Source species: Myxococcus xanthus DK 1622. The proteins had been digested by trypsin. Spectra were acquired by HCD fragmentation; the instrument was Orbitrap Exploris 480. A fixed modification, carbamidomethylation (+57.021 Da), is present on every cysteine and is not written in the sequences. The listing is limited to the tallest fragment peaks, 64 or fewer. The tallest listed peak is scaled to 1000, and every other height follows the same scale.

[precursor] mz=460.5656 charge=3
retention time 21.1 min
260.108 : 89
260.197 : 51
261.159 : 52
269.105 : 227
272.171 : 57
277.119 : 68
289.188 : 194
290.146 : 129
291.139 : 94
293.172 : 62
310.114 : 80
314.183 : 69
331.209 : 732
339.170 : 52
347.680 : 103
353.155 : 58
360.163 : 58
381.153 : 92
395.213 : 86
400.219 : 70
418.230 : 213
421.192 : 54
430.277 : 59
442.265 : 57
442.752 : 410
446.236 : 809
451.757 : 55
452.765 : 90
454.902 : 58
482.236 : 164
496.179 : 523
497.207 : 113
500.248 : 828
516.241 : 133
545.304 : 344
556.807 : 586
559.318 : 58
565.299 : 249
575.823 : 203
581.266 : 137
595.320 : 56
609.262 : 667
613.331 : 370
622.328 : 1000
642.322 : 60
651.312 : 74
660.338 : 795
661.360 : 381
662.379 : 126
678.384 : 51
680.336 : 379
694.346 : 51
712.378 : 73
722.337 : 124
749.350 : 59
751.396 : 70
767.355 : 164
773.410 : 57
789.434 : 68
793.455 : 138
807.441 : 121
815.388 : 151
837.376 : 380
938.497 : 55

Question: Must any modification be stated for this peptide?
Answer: No, nothing to report.

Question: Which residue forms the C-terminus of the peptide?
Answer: K, that is, lysine.

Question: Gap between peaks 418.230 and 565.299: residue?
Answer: The separation is 147.069, consistent with phenylalanine (F) at residue mass 147.068.

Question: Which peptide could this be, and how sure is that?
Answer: ERVDLSDFEAAK - 0.99

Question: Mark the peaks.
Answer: 289.188 -> y3+, 400.219 -> y4-H2O+, 418.230 -> y4+, 482.236 -> b4-H2O+, 500.248 -> b4+, 565.299 -> y5+, 595.320 -> b5-H2O+, 613.331 -> b5+, 749.350 -> y7-H2O+, 767.355 -> y7+, 815.388 -> b7+